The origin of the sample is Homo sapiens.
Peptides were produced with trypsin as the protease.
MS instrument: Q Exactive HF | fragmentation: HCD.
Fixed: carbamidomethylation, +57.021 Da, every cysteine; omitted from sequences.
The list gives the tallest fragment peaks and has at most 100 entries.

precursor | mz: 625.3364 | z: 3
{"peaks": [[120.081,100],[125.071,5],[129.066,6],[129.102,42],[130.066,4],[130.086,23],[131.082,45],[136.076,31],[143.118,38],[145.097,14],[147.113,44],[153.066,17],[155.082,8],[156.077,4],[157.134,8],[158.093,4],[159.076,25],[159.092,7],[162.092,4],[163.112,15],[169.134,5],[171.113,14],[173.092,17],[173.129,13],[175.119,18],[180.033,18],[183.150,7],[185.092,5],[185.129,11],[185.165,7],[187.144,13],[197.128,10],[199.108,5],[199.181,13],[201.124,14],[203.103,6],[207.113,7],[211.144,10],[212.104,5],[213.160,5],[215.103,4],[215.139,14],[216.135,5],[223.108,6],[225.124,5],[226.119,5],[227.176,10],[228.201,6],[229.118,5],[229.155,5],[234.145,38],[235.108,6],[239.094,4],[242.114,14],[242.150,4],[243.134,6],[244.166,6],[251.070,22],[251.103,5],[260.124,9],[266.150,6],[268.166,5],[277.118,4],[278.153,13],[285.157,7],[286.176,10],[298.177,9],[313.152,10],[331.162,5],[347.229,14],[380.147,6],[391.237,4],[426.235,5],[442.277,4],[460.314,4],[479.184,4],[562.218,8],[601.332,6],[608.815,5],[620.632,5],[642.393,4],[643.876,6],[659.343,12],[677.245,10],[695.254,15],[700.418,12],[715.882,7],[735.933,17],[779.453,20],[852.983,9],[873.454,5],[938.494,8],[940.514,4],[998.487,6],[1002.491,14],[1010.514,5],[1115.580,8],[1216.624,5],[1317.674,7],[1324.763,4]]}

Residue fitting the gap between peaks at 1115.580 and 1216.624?
Delta = 101.044; match: threonine (T) (residue mass 101.048).

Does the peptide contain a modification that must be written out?
Yes. The peptide carries the following: oxidation on M12.

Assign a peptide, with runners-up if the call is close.
SATALLTTIEEM[+15.9949]HLLSK, 98%

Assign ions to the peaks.
129.102 y_1-H2O; 130.086 y_1-NH3; 131.082 a_2; 147.113 y_1; 159.076 b_2; 216.135 y_2-H2O; 234.145 y_2; 242.114 b_3-H2O; 260.124 b_3; 268.166 internal TAL-H2O; 286.176 internal TAL; 313.152 b_4-H2O; 331.162 b_4; 347.229 y_3; 426.235 b_5-H2O; 460.314 y_4; 608.815 y_10²⁺; 659.343 y_11²⁺; 715.882 y_12²⁺; 873.454 y_7; 938.494 y_8-CH4SO; 1002.491 y_8; 1115.580 y_9; 1216.624 y_10; 1317.674 y_11

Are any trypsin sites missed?
No missed sites.